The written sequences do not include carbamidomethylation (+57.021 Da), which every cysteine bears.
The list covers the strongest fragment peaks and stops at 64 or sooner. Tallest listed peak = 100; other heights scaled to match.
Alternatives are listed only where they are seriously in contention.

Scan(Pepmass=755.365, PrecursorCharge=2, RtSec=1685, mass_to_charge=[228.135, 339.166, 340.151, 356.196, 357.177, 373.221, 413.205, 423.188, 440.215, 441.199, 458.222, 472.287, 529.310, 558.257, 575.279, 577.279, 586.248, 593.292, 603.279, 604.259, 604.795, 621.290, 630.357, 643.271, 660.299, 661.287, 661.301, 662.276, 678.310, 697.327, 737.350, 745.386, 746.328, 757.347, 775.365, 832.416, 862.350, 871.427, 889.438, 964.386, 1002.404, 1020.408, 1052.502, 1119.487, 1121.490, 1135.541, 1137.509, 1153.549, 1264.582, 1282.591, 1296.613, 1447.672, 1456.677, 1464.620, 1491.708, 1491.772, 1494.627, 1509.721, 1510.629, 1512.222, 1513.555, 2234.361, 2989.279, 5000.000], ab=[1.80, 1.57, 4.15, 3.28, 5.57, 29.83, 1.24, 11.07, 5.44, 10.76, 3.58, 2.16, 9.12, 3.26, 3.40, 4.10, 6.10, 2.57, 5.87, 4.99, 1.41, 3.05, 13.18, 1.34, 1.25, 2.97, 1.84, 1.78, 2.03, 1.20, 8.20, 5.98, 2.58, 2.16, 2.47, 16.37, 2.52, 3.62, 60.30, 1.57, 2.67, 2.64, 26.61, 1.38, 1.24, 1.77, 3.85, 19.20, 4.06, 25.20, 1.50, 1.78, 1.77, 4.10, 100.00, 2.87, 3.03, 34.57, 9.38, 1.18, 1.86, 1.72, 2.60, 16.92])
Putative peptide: QVETYGSDTGIPSR
Confidence: very high, 99%
Theoretical neutral mass: 1508.7107 Da
Bonds covered: 9 of 13
Observed mass: 1508.715 Da
Annotated peaks: 889.438 is y9; 1509.721 is precursor; 1052.502 is y10; 1282.591 is y12; 1153.549 is y11; 832.416 is y8; 630.357 is y6; 441.199 is b4-NH3; 529.310 is y5; 745.386 is y7; 603.279 is b5-H2O; 357.177 is b3; 440.215 is b4-H2O; 604.259 is b5-NH3; 340.151 is b3-NH3; 577.279 is y11++; 1264.582 is y12-H2O; 871.427 is y9-H2O; 458.222 is b4; 621.290 is b5; 661.287 is b6-NH3; 593.292 is a5; 472.287 is y4; 678.310 is b6; 228.135 is b2; 1135.541 is y11-H2O; 339.166 is b3-H2O; 964.386 is b9-NH3; 660.299 is b6-H2O

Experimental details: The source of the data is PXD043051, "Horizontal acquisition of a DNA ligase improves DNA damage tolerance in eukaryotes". The biological material was derived from Adineta vaga. Recorded for this sample: material: whole animal soluble protein extract. Digestion protease: trypsin. Which instrument? timsTOF Pro.